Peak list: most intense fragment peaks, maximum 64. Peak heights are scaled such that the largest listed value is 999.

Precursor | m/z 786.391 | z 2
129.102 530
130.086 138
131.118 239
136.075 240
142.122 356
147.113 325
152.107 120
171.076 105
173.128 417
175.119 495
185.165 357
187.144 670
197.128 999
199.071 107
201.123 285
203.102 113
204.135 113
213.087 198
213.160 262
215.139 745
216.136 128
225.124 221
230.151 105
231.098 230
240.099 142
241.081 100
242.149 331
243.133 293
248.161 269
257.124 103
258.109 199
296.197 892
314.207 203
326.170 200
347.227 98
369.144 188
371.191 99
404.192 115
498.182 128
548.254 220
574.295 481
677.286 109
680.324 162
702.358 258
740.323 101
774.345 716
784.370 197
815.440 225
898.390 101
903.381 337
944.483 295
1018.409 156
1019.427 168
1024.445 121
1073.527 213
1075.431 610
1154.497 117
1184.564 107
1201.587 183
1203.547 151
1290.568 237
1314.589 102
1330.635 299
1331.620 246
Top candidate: LQEQEELQGLNDR, 90%
Mods: none | Elemental formula: C64H106N20O26 | Theoretical neutral mass: 1570.7587 Da | Intensity explained: 20% | Cleavages seen: 9 of 12 | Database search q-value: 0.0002 | Protein match: Lamin (RRG08_045260, A0AAE1A198) | Location: 48-60 | Taxon: Elysia crispata | Stretches of unproven order: L1-Q2, G9-L10, N11-D12
Ions assigned:
175.119 → y1
574.295 → y5
242.149 → b2
1330.635 → y11
944.483 → y8
702.358 → y6
815.440 → y7
225.124 → b2-NH3
1073.527 → y9
1201.587 → y10
404.192 → y3
1184.564 → y10-NH3
740.323 → b6-NH3
371.191 → b3

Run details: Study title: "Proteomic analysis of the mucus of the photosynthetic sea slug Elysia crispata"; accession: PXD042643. Species sampled: Elysia crispata. Sample details: material: mucus; time: adult. Digestion enzyme: trypsin. Fragmentation: HCD; instrument: Q Exactive.